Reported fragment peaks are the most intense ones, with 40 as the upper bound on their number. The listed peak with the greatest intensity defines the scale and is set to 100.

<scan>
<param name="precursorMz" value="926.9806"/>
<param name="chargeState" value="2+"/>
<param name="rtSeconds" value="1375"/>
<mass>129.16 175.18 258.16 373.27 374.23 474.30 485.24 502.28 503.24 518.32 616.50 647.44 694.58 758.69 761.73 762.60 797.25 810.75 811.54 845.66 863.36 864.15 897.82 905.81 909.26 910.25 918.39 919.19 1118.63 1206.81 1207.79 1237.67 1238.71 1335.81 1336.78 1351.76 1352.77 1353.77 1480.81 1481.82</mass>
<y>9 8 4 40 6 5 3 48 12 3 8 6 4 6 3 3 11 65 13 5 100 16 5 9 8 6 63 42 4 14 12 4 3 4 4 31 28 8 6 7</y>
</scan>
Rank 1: RTDEPPPRPLPFTDSK
Posterior probability: 0.90
Mods: none | Formula: C82H129N23O26 | Monoisotopic mass: 1851.9479 Da | Error: -0.7 ppm | Intensity explained: 52% | Backbone bonds with an ion: 5 of 15 | Source protein: Signal-induced proliferation-associated 1-like protein 3 (Sipa1l3, G3X9J0) | Protein's organism: Mus musculus | Neutral mass: 1851.947 Da | Order taken from the database: R1-T2, P5-L10, P11-D14, S15-K16
Interpreted peaks: a(1) or y(1)-18 129.16; b(2) 258.16; b(3) 373.27; b(3) iso1 374.23; a(4) 474.30; b(4)-17 485.24; b(4) 502.28; b(4) iso1 503.24; y(6) 694.58; b(14)^2+ 810.75; precursor-18^2+ 918.39; y(11)-17 1237.67; y(12) 1351.76; y(12) iso1 1352.77; y(13) 1480.81

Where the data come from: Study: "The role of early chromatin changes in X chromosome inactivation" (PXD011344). The sample analysed here came from Mus musculus. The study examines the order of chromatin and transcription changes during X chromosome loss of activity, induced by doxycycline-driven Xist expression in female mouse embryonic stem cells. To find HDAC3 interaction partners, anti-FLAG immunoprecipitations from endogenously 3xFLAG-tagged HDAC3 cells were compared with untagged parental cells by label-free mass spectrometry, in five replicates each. Digest: trypsin. Setup: Orbitrap Fusion, HCD. Fragment tolerance: 0.5 m/z.